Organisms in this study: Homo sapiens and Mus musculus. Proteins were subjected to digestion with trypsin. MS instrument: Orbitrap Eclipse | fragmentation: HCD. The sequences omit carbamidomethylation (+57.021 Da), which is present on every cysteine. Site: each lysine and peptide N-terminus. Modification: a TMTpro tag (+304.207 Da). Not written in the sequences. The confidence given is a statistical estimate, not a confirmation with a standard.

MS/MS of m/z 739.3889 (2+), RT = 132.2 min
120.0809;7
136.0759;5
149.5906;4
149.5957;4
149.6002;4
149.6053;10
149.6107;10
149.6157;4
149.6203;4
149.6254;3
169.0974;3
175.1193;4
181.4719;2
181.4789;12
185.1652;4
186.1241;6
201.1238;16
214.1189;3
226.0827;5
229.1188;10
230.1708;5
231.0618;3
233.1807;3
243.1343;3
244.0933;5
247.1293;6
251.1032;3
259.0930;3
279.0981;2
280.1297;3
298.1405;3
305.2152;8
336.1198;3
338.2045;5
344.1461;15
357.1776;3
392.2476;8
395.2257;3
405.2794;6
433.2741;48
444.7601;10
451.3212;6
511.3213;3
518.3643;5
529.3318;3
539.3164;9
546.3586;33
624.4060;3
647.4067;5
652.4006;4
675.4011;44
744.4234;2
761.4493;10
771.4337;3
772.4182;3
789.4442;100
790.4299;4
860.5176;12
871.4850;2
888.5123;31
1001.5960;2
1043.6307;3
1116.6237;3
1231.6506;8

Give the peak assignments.
247.1293 = y2, 433.2741 = b1, 546.3586 = b2, 675.4011 = b3, 789.4442 = b4, 888.5123 = b5, 1001.5960 = b6, 1116.6237 = b7, 1231.6506 = b8, 229.1188 = y2-18, 344.1461 = y3-18, 529.3318 = b2-17, 771.4337 = b4-18, 772.4182 = b4-17, 871.4850 = b5-17, 405.2794 = a1, 518.3643 = a2, 647.4067 = a3, 761.4493 = a4, 860.5176 = a5, 186.1241 = int. NV-28, 214.1189 = int. NV, 226.0827 = int. EN-18, 231.0618 = int. DD, 243.1343 = int. LE, 244.0933 = int. EN, 357.1776 = int. LEN, 305.2152 = tag ion

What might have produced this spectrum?
  QLENVLDDLD: 99%

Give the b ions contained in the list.
b1, b2, b3, b4, b5, b6, b7 and b8.

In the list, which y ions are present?
y2.

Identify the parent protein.
Tropomodulin-2 (TMOD2, Q9NZR1, Homo sapiens), residues 31 to 40 (other genes whose proteins hold it: 1).

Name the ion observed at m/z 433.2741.
m/z 433.2741, ion b1, the first residue (Q), charge 1+.